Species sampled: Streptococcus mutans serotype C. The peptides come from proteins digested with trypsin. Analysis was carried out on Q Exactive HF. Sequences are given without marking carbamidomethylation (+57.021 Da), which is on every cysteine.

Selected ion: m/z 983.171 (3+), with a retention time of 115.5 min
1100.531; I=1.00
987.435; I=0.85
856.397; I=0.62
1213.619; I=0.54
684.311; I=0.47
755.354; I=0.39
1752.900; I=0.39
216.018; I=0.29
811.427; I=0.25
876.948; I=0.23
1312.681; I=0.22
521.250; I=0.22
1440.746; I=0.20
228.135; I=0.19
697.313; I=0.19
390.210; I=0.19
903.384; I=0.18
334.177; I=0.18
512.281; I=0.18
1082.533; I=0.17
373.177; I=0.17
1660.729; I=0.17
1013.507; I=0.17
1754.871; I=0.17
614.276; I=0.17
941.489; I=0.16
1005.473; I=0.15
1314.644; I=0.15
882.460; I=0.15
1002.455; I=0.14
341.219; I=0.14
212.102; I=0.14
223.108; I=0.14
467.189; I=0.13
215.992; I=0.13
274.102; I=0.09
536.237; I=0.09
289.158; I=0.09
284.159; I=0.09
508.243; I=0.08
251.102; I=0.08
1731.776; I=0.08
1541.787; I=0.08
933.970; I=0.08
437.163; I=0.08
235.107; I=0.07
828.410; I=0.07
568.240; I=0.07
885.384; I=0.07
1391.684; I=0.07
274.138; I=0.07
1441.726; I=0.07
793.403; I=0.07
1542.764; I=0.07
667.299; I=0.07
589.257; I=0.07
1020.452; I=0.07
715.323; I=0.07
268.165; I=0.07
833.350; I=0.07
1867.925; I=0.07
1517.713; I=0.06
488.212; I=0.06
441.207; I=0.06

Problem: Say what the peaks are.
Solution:
ion	m/z
y4+	512.281
y7+	811.427
y8+	882.460
y9+	1013.507
y10+	1100.531
y11+	1213.619
y12+	1312.681
y14+	1440.746
y15+	1541.787
y16++	828.410
y17+	1752.900
y17++	876.948
y18++	933.970
b2+	251.102
b4+	437.163
b5+	536.237
y10-H2O+	1082.533
a2+	223.108
int. GAV	228.135
int. SEG	274.102
int. VYA	334.177
int. GAVL	341.219
int. PNTGA	441.207

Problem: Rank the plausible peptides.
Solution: YSEGVYAVVLNPNTGAVLSMAGLEHDLK (99%)
Likely also present: TATYSYYAVPVAGSSDTLLMTAYMTNR [z=3] - b3+ 274.138, y3+ 390.210, y4+ 521.250, y5+ 684.311, y7+ 856.397, y8+ 987.435, y11+ 1314.644